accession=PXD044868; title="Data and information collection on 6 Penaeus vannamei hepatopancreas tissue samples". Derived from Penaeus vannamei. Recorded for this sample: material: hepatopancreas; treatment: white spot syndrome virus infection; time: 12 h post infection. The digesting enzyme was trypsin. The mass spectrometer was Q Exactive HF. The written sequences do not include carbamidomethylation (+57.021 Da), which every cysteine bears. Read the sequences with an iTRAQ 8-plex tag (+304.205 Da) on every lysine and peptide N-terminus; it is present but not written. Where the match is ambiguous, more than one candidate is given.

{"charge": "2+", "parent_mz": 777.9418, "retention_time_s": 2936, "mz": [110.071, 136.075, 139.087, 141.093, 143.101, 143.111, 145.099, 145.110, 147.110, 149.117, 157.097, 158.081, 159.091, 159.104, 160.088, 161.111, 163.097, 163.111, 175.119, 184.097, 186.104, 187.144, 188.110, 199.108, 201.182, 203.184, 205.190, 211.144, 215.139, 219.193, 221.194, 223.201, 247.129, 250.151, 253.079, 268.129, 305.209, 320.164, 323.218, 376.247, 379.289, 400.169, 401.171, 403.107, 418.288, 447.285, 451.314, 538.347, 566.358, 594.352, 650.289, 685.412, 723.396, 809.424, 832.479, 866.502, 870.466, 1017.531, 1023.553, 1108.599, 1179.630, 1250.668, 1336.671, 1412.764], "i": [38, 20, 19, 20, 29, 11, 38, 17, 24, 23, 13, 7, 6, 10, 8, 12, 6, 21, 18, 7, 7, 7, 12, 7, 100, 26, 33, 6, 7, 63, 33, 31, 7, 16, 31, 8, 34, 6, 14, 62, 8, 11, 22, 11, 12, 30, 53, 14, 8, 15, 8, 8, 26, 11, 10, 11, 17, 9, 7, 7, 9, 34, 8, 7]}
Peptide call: AAFEFFSK - 0.99
Modified residues: only the fixed ones
Calculated monoisotopic mass: 1553.8703 Da
Precursor error: -0.8 ppm
Share of listed intensity explained: 25%
Cleavages seen: 7 of 7
Neutral mass: 1553.869 Da
Order not fixed by the main ion series: none
Peak labels: y1 (451.314) | y2 (538.347) | y3 (685.412) | y4 (832.479) | y6 (1108.599) | y7 (1179.630) | b1 (376.247) | b2 (447.285) | b3 (594.352) | b4 (723.396) | b5 (870.466) | b6 (1017.531) | a3 (566.358) | whole tag (305.209)